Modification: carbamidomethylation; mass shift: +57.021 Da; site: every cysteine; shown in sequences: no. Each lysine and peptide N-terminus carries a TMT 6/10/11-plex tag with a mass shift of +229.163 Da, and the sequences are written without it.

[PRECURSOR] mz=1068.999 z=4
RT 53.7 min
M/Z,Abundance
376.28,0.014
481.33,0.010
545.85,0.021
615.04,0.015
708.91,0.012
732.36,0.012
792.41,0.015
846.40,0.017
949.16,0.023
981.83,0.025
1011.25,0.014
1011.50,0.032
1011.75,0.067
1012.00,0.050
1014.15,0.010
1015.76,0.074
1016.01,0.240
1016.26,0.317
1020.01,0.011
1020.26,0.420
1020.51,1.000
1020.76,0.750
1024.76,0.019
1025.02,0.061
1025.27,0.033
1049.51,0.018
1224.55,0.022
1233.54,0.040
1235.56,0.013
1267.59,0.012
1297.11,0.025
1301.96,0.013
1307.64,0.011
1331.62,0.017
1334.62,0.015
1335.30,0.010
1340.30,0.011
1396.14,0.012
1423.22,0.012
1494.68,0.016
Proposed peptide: MENQNTGNDVNSGNSENAEKS(ph)EQS(ph)EKVEK
Match confidence: 65%
Competing matches: MENQNTGNDVNS(ph)GNSENAEKSEQS(ph)EKVEK, 10%; MENQNTGNDVNSGNS(ph)ENAEKSEQS(ph)EKVEK, 10%; other, 15%
Too few site-determining ions to place the modification firmly.
Neutral mass: 4271.967 Da
Explained peaks for the first candidate: 376.28: y1, 481.33: y4 2+, 545.85: y5 2+, 708.91: y8-H3PO4 2+, 732.36: b4, 792.41: y9-H3PO4 2+, 846.40: b5, 1011.50: y10-NH3 2+, 1012.00: y10-NH3 2+ isotope, 1014.15: y20 3+, 1233.54: b9

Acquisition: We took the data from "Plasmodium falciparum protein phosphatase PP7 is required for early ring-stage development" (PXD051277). The sample analysed here came from Plasmodium falciparum 3D7. The peptides come from proteins digested with trypsin. Instrument = Orbitrap Eclipse; fragmentation = CID.